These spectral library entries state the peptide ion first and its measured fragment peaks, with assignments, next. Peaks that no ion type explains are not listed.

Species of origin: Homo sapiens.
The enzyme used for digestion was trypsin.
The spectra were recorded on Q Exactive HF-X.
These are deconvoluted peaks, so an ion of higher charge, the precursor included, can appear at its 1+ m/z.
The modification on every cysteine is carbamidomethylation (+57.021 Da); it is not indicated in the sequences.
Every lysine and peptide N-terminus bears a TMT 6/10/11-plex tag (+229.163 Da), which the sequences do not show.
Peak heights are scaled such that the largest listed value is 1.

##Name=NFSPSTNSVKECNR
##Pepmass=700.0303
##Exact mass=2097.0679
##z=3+
230.1710   1.00 whole tag
578.3153   0.19 b3
344.2142   0.17 b1
175.1195   0.15 y1
491.2823   0.08 b2
1607.8052   0.07 y12
449.1938   0.07 y3
463.2884   0.05 a2
112.0872   0.04 imm. R-NH3
694.3607   0.04 prec-NH3+++
316.2195   0.04 a1
1121.5977   0.04 y7
550.3196   0.03 a3
272.1360   0.03 y2-NH3
158.0929   0.02 y1-NH3
120.0811   0.02 imm. F
578.2368   0.02 y4
845.4366   0.02 b6-H2O
Probability correct: 0.99

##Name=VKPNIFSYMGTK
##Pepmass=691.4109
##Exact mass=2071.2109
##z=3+
230.1709   1.00 whole tag
120.0810   0.61 imm. F
982.6838   0.35 a5
897.5942   0.35 b4
376.2766   0.34 y1
534.3463   0.24 y3
1244.7799   0.19 b7
1010.6786   0.18 b5
686.4980   0.17 b2
1157.7476   0.17 b6
329.2395   0.17 b1
665.3866   0.16 y4
136.0760   0.15 imm. Y
915.4830   0.12 y6
1226.7692   0.11 b7-H2O
301.2445   0.10 a1
1129.7532   0.10 a6
658.5030   0.07 a2
828.4515   0.07 y5
1062.5511   0.06 y7
1216.7845   0.05 a7
477.3272   0.05 y2
1386.7314   0.04 y10
1407.8447   0.04 b8
104.0530   0.03 imm. M
325.1877   0.02 internal PNI
Probability correct: 0.99